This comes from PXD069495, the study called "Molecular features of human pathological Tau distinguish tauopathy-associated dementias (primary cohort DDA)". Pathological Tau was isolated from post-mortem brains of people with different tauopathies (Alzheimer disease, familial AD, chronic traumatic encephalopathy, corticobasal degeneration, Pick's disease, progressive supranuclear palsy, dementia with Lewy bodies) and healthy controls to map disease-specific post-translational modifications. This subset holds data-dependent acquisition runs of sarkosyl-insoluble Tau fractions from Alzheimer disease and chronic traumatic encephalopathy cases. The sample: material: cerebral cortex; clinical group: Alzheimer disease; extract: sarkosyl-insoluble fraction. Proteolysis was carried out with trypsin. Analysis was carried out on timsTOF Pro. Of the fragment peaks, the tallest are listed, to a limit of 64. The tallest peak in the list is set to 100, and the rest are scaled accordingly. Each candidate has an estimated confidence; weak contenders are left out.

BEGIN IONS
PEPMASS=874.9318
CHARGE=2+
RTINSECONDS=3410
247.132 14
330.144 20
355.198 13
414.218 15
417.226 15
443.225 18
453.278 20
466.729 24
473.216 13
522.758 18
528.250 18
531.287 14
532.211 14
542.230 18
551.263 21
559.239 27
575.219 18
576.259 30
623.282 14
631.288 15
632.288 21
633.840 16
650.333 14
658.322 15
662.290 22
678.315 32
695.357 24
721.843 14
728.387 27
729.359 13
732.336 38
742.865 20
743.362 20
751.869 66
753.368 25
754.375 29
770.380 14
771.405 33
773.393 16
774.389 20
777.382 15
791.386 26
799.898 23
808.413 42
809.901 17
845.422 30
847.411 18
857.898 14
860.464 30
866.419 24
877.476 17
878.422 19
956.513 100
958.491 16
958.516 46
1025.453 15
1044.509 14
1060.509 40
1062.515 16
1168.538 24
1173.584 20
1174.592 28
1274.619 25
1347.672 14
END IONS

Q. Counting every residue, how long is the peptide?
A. Residues: 16.

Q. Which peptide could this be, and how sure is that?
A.
1. KAC[+71.0371]ADATLSQITNNID 99%

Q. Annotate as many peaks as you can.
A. 247.132 y2, 576.259 y5, 631.288 b6, 732.336 b7, 845.422 b8, 466.729 b9++, 1060.509 b10, 1173.584 b11, 751.869 b14++, 808.413 b15++, 559.239 y5-NH3, 742.865 b14-H2O++, 743.362 b14-NH3++, 799.898 b15-NH3++, 866.419 precursor-NH3++, 330.144 int. TNN, 443.225 int. ITNN, 1174.592 b11 13C

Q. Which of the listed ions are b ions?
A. b6, b7, b8, b9, b10, b11, b14 and b15.

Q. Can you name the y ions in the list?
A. y2 and y5.

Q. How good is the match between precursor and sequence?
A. The m/z should be 874.9278 in theory, so the error is +4.6 ppm.